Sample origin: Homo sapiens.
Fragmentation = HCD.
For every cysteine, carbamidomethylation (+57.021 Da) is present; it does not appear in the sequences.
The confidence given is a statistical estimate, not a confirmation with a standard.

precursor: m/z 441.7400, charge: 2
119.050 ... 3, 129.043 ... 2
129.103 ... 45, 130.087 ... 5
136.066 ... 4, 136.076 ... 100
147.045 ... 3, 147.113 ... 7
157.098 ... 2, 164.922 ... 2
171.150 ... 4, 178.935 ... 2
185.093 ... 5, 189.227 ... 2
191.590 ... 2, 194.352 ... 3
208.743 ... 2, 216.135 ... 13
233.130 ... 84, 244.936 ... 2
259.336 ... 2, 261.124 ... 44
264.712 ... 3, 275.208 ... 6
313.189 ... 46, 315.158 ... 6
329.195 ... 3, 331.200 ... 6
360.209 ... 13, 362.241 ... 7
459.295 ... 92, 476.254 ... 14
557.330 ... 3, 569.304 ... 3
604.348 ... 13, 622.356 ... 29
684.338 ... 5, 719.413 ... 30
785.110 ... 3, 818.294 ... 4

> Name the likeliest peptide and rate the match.
YPYPSKK
Confidence: 99%
Competing matches: none found

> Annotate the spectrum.
129.103 = y1-H2O, 130.087 = y1-NH3, 136.076 = imm Y, 147.113 = y1, 157.098 = internal PS-CO, 185.093 = internal PS, 216.135 = internal SK, 233.130 = a2, 261.124 = b2, 275.208 = y2, 313.189 = internal PSK, 360.209 = y6++, 362.241 = y3, 459.295 = y4, 476.254 = internal YPSK, 604.348 = y5-H2O, 622.356 = y5, 719.413 = y6

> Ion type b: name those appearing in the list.
b2.

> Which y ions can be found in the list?
y1, y2, y3, y4, y5 and y6.

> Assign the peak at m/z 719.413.
Ion y6 is the peak at m/z 719.413: the last 6 residues (PYPSKK), charge 1+.